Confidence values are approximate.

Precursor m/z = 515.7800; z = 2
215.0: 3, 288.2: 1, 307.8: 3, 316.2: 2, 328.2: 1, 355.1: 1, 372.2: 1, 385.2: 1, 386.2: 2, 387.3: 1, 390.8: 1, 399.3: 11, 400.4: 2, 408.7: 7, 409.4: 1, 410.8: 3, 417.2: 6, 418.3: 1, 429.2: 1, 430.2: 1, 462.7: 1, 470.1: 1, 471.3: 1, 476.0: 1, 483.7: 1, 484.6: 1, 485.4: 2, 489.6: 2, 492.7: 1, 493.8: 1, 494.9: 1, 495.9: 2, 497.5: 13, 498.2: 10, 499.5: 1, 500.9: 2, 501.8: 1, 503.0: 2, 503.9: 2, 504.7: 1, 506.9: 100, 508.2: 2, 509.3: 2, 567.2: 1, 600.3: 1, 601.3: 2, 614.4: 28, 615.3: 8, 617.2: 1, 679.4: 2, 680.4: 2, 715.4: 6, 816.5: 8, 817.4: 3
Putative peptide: VDTTPTQLR, probability 99%
Modifications: none
Elemental formula: C43H75N13O16
Mass error: -0.0 ppm
Share of listed intensity explained: 68%
Taxon: Ceratopteris richardii
Order not fixed by the main ion series: V1-D2, P5-T6, Q7-R9
Fragment annotation: b2 at 215.0; y5++ at 307.8; b3 at 316.2; y3-NH3 or b4-H2O at 399.3; y7++ at 408.7; b4 at 417.2; b4 M+1 at 418.3; precursor-H2O++ at 506.9; y5 at 614.4; b6 at 615.3; y7 at 816.5; y7 M+1 at 817.4

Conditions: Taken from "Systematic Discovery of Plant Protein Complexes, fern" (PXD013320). Sample from Ceratopteris richardii. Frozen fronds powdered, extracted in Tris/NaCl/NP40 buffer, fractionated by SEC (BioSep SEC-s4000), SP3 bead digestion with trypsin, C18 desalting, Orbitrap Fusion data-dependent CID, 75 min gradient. The sample: run type: fraction series; material: frond extract; extract: native extract, size exclusion chromatography. The sample was digested using trypsin. MS/MS acquired on Orbitrap Fusion. Fragment tolerance: 0.5 m/z.